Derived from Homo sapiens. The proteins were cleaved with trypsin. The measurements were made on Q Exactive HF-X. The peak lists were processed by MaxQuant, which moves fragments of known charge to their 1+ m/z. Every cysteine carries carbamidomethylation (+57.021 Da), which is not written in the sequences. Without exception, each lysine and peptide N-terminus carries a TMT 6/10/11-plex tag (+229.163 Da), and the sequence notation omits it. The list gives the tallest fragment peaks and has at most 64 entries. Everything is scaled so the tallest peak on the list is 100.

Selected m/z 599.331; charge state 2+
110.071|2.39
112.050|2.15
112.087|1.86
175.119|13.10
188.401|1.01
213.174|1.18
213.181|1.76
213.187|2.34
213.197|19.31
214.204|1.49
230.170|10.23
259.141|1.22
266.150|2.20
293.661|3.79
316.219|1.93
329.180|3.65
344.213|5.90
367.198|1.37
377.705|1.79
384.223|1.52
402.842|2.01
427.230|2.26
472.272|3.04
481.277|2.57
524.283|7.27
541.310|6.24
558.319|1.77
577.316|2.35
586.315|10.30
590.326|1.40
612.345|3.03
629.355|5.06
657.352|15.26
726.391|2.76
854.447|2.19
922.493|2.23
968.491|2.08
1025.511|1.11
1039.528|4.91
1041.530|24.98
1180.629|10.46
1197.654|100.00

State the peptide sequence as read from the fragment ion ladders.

The neutral mass of the precursor (m/z 599.331, 2+) is 1196.647 Da.

We read the y series from the C-terminus, starting from water plus a proton (19.018):
y1 175.119: +156.101 = R
y 541.310: +366.191 = an unassigned stretch
y 612.345: +71.035 = A
y 726.391: +114.046 = N
y 854.447: +128.056 = Q
Mass difference, last y ion to MH+: 343.21 = N with the terminal +229.16

For the b series, read from the N-terminus and start from a proton (1.007):
b1 344.213: +343.206 = N with the terminal +229.16
b2 472.272: +128.059 = Q
b3 586.315: +114.043 = N
b4 657.352: +71.037 = A
b 922.493: +265.141 = an unassigned stretch
The whole peptide (MH+ - H2O) lies 257.15 above the last b ion, matching tentatively R + T, order unknown

Between the cleavages of b 922.493 and y 175.119, by the precursor mass: 101.05 = T

Reading, N- to C-terminus: NQNA[gap 265.141]TR (unresolved stretches are given as masses).

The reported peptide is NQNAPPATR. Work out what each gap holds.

265.141: PPA, 265.143 by calculation
The whole peptide comes to 1196.646 Da, against 1196.647 measured.

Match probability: 0.99
Peaks accounted for: {"112.09": "imm(R-NH3)", "175.12": "y1+", "230.17": "intact tag", "259.14": "y2-NH3+", "266.15": "int. APP", "316.22": "a1+", "344.21": "b1+", "367.20": "int. PPAT", "427.23": "y4-NH3+", "472.27": "b2+", "524.28": "y5-NH3+", "541.31": "y5+", "558.32": "a3+", "586.32": "b3+", "590.33": "parent-H2O++", "612.35": "y6+", "629.36": "a4+", "657.35": "b4+", "726.39": "y7+", "854.45": "y8+", "922.49": "b7+", "1197.65": "parent+"}